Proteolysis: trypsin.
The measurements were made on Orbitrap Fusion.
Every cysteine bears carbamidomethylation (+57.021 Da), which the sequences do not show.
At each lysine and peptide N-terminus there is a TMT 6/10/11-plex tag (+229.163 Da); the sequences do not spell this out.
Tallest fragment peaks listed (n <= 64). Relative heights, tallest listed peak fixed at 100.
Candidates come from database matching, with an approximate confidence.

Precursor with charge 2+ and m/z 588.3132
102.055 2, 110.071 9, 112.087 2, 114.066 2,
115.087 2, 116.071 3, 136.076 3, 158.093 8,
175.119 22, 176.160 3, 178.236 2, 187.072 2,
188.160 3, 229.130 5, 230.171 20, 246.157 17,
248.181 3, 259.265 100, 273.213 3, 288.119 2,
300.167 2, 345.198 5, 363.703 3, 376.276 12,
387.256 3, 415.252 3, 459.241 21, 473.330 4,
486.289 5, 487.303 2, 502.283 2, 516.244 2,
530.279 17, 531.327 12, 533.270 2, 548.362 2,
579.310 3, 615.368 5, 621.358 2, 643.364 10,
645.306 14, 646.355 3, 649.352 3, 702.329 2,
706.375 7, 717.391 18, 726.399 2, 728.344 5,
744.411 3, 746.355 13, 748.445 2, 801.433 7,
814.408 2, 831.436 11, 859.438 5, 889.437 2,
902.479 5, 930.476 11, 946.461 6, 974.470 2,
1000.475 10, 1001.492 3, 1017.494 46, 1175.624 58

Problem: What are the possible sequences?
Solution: {"DNADTLAAR": "probable"}

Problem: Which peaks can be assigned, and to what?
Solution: 175.12 = y1, 246.16 = y2, 531.33 = y5, 646.36 = y6, 717.39 = y7, 831.44 = y8, 345.20 = b1, 459.24 = b2, 530.28 = b3, 645.31 = b4, 746.36 = b5, 859.44 = b6, 930.48 = b7, 158.09 = y1-NH3, 229.13 = y2-NH3, 300.17 = y3-NH3, 814.41 = y8-NH3, 728.34 = b5-H2O, 502.28 = a3, 902.48 = a7, 579.31 = precursor-H2O^2+, 1175.62 = precursor, 288.12 = int ADT, 112.09 = imm. R-NH3, 230.17 = cleaved tag

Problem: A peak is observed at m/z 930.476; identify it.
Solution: The peak at m/z 930.476 is the ion b7, which here means the first 7 residues (DNADTLA), charge 1+.

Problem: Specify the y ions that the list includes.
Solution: y1, y2, y5, y6, y7 and y8.

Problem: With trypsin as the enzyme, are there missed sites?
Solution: It has none.

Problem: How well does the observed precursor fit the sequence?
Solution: The m/z should be 588.3145 in theory, so the error is -2.3 ppm.